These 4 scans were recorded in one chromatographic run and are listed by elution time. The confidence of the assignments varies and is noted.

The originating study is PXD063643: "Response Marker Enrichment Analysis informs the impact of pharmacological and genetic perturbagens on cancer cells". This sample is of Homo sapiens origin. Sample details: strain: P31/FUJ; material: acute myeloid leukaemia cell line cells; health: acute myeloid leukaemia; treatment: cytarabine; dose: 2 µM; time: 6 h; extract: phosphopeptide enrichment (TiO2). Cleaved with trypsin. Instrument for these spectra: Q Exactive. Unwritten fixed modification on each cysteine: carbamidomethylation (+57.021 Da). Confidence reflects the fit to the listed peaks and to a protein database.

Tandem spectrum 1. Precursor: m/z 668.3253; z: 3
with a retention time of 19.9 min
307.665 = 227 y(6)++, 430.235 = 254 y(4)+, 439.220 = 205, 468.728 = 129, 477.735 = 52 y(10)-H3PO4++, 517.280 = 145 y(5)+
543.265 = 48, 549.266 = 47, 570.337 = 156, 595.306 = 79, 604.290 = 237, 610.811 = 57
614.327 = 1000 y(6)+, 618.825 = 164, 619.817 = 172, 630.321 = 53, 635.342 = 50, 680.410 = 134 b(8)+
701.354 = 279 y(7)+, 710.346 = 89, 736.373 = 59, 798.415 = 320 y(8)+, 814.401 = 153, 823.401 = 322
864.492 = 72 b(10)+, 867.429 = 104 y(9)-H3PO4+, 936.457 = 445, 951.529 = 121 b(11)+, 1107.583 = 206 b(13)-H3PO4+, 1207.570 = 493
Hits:
#1 LKPGGVGAPSSSS(ph)PSPSPSAR (0.80)
#2 LKPGGVGAPSSS(ph)SPSPSPSAR (0.10)

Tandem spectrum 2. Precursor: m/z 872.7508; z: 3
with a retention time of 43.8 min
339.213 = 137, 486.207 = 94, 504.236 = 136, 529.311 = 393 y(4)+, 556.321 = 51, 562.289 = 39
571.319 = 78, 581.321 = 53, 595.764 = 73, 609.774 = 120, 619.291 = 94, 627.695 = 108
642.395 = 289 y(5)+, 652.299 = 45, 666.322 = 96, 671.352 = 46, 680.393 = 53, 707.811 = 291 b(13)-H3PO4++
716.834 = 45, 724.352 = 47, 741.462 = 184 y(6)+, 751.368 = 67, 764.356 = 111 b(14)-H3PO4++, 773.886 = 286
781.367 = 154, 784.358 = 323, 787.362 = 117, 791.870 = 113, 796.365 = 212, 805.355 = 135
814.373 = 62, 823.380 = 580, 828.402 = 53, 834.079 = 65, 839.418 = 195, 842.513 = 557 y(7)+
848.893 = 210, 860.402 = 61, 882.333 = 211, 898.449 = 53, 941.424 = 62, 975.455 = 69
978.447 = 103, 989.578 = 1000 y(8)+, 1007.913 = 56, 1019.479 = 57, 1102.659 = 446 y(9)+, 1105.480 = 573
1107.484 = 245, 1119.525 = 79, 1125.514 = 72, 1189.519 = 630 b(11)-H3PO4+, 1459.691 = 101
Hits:
#1 KIEEAM(ox)DGSET(ph)PQLFTVLPEKR via the M+2 peak (0.60)
#2 KIEEAM(ox)DGS(ph)ETPQLFTVLPEKR via the M+2 peak (0.25)

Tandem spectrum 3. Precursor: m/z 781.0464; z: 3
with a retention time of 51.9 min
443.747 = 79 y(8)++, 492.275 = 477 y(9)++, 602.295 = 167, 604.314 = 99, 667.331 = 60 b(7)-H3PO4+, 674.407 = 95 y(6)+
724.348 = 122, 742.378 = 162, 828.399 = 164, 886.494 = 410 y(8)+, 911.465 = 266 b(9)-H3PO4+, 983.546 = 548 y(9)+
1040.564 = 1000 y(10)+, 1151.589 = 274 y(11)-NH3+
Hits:
#1 GSKS(ph)PDLLMYQGPPDTAEIIK via the M+1 peak (0.70)
#2 GS(ph)KSPDLLMYQGPPDTAEIIK via the M+1 peak (0.15)

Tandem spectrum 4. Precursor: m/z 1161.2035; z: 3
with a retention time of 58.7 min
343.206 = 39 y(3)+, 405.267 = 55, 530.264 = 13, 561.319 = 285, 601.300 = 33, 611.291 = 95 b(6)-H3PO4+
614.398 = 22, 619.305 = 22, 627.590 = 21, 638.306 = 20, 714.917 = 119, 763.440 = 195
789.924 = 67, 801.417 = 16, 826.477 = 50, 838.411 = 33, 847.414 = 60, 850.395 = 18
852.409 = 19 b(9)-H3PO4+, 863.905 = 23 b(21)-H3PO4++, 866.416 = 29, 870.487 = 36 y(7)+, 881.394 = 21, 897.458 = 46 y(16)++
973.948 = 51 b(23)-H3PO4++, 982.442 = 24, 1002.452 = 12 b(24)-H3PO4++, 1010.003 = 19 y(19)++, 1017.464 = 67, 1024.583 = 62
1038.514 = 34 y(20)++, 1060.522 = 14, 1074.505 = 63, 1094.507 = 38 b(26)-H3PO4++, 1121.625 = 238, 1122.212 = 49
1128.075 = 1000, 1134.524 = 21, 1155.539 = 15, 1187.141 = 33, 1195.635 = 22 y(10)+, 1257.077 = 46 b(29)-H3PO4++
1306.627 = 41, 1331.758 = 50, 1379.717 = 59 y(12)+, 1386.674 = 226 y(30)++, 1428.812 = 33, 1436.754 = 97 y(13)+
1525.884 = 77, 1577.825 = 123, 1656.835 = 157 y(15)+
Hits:
#1 RNEAAS(ph)PGSGGGGGGLGPGAHGYGPSPIDLWLDAPR via the M+1 peak (0.90)
Formula: C147H223N46O51P
Monoisotopic mass: 3479.6008 Da
Share of listed intensity explained: 25%